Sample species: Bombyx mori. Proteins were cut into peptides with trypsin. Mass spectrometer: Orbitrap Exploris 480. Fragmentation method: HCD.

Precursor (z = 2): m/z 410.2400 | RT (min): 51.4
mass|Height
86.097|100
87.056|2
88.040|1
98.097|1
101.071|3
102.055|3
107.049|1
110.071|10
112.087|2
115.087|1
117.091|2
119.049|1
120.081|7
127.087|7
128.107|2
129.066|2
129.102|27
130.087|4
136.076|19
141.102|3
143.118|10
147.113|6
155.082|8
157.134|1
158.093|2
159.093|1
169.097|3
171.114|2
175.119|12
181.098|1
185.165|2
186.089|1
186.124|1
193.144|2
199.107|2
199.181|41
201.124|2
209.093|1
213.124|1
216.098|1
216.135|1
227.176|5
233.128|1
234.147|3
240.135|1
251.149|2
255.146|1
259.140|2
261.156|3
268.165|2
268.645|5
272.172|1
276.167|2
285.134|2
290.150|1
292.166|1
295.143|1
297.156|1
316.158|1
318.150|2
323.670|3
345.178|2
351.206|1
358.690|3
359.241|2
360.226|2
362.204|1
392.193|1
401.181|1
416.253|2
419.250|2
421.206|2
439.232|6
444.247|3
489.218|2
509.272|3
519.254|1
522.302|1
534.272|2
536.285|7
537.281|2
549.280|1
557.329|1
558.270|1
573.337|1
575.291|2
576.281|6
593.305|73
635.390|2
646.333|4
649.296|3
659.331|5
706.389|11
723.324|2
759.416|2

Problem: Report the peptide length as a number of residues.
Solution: It has 7 residues.

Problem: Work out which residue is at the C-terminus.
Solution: R, arginine.

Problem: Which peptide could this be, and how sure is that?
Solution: LIGPYTR
Confidence: high
Competing matches: n/a

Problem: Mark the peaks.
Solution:
| m/z | ion |
|---|---|
| 175.119 | y1 |
| 276.167 | y2 |
| 439.232 | y3 |
| 536.285 | y4 |
| 268.645 | y4++ |
| 593.305 | y5 |
| 297.156 | y5++ |
| 706.389 | y6 |
| 227.176 | b2 |
| 158.093 | y1-NH3 |
| 259.140 | y2-NH3 |
| 519.254 | y4-NH3 |
| 575.291 | y5-H2O |
| 576.281 | y5-NH3 |
| 199.181 | a2 |
| 127.087 | int GP-CO |
| 143.118 | int IG-CO |
| 155.082 | int GP |
| 171.114 | int IG |
| 268.165 | int IGP |
| 86.097 | Imm-L/I |
| 112.087 | Imm-R-NH3 |
| 136.076 | Imm-Y |
Apparently also in the isolation window: KSEVITNVVNK, charge 3, m/z 410.91; its peaks: y1 147.113, b2 216.135, y2 261.156, b3 345.178, y3 360.226, b4 444.247, b5 557.329, y5 573.337